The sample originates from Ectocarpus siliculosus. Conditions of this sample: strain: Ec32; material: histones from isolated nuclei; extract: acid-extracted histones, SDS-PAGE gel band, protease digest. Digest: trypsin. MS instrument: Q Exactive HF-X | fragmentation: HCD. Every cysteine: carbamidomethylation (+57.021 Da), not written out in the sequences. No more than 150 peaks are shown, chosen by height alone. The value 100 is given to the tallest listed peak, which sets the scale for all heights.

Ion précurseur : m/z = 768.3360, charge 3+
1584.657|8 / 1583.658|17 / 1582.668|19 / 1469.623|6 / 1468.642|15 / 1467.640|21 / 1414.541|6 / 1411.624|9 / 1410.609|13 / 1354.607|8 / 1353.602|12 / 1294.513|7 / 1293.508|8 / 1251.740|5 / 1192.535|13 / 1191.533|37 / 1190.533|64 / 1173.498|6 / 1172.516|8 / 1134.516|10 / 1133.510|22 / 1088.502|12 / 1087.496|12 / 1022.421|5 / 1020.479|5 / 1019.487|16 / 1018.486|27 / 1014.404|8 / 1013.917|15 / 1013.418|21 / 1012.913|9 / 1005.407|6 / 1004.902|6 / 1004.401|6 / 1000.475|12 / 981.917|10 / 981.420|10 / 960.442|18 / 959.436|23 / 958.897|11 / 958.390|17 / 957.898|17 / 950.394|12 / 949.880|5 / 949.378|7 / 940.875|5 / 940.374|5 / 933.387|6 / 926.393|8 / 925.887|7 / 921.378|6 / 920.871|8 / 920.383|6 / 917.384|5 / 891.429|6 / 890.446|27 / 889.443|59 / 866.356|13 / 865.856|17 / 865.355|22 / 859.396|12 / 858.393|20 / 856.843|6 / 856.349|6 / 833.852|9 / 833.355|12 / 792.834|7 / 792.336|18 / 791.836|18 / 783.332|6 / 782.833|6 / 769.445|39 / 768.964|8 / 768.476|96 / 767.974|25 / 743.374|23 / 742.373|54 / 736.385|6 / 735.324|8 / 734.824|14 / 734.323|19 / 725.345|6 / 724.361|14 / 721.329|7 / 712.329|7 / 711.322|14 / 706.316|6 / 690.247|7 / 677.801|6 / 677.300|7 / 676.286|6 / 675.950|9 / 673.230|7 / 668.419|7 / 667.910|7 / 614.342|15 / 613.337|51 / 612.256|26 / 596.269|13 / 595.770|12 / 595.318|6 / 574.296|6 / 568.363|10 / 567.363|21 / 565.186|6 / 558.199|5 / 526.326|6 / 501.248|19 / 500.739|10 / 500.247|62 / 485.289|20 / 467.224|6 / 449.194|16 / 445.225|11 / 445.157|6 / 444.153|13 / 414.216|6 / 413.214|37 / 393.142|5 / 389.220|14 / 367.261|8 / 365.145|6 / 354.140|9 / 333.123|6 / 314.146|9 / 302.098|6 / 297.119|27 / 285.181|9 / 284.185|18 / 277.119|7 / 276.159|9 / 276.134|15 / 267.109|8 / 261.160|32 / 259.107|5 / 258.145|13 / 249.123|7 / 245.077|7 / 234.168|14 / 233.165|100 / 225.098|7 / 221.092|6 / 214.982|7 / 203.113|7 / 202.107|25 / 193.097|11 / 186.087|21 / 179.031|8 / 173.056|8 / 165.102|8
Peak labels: {"276.16": "y2", "413.21": "y3", "500.25": "y4", "613.34": "y5", "742.37": "y6", "889.44": "y7", "445.23": "y7++", "1018.49": "y8", "1133.51": "y9", "1190.53": "y10", "595.77": "y10++", "1353.60": "y11", "677.30": "y11++", "1410.61": "y12", "1467.64": "y13", "734.32": "y13++", "1582.67": "y14", "791.84": "y14++", "865.36": "y15++", "957.90": "y17++", "261.16": "b2", "389.22": "b3", "574.30": "b5", "721.33": "b6", "258.15": "y2-H2O", "595.32": "y5-H2O", "724.36": "y6-H2O", "725.35": "y6-NH3", "1000.48": "y8-H2O", "500.74": "y8-H2O++", "1172.52": "y10-H2O", "1173.50": "y10-NH3", "782.83": "y14-H2O++", "833.36": "y15-CH4SO++", "856.35": "y15-H2O++", "920.38": "y16-H2O++", "920.87": "y16-NH3++", "949.38": "y17-NH3++", "1012.91": "y18-H2O++", "1013.42": "y18-NH3++", "233.17": "a2", "173.06": "internal N[+0.9840]G", "186.09": "internal QG", "193.10": "internal GY-CO", "221.09": "internal GY", "225.10": "internal SH", "245.08": "internal DE", "249.12": "internal EF-CO", "259.11": "internal EF-H2O", "267.11": "internal HE", "276.13": "internal FQ", "277.12": "internal EF", "302.10": "internal GDE", "314.15": "internal QGQ", "333.12": "internal GQM[+15.9949]", "354.14": "internal SHE", "393.14": "internal N[+0.9840]GGY", "467.22": "internal ELSH", "234.17": "a2 M+1", "414.22": "y3 M+1", "501.25": "y4 M+1", "596.27": "y10++ M+1", "614.34": "y5 M+1", "677.80": "y11++ M+1", "734.82": "y13++ M+1", "735.32": "y13++ M+2", "743.37": "y6 M+1", "783.33": "y14-H2O++ M+1", "792.34": "y14++ M+1", "792.83": "y14++ M+2", "833.85": "y15-CH4SO++ M+1", "856.84": "y15-H2O++ M+1", "865.86": "y15++ M+1", "866.36": "y15++ M+2", "890.45": "y7 M+1", "921.38": "y16-NH3++ M+1", "949.88": "y17-NH3++ M+1", "1013.92": "y18-NH3++ M+1", "1019.49": "y8 M+1", "1134.52": "y9 M+1", "1191.53": "y10 M+1", "1192.54": "y10 M+2", "1354.61": "y11 M+1", "1411.62": "y12 M+1", "1468.64": "y13 M+1", "1583.66": "y14 M+1", "1584.66": "y14 M+2"}
Candidate: LFQGQM[+15.9949]N[+0.9840]GGYGDEFELSHEK
Est. probability: 0.99
Chemical formula: C100H143N25O36S
Cleavages seen: 16 of 19
Protein match: alkaline phosphatase (Esi_0002_0097, D7FQ12)
Protein positions: 67-86
Observed mass: 2301.986 Da
Residues the ladder does not order: L1-F2, G4-Q5, E19-K20